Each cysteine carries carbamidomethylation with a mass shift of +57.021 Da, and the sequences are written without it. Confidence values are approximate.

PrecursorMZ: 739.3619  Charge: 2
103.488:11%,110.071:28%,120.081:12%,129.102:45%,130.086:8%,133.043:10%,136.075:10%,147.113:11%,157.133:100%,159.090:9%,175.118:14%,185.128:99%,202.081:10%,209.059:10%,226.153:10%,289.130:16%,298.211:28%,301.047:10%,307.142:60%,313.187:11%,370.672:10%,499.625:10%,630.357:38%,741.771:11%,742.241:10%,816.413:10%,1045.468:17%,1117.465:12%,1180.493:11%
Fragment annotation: a2 at 157.133, b2 at 185.128, y2 at 307.142, y1-H2O at 129.102, y5 at 630.357, b3 at 298.211, y9-CH4SO at 1045.468, y2-H2O at 289.130, y1 at 147.113, y10 at 1180.493, imm(C(cam)) at 133.043, y1-NH3 at 130.086
ID: AILAGCDM[Oxidation]PLICK (fairly high, 90%)
Molecular formula: C62H108N16O19S3 | Theoretical neutral mass: 1476.7139 Da | Explained intensity: 69% | Backbone bonds with an ion: 5 of 12 | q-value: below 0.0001 | Species: Nitrospira moscoviensis | Neutral mass: 1476.709 Da

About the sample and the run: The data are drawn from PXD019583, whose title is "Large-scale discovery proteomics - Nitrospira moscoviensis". The biological material was derived from Nitrospira moscoviensis. Sample details: run type: fraction series; strain: M-1; genome: NZ_CP011801.1; material: cells; medium: NOB mineral salts medium with nitrite; setting: membrane bioreactor, steady state; extract: soluble protein fraction, high pH reversed-phase fractionated; fraction: high pH fraction 6. Protein digestion was performed with trypsin. Acquired on Q Exactive.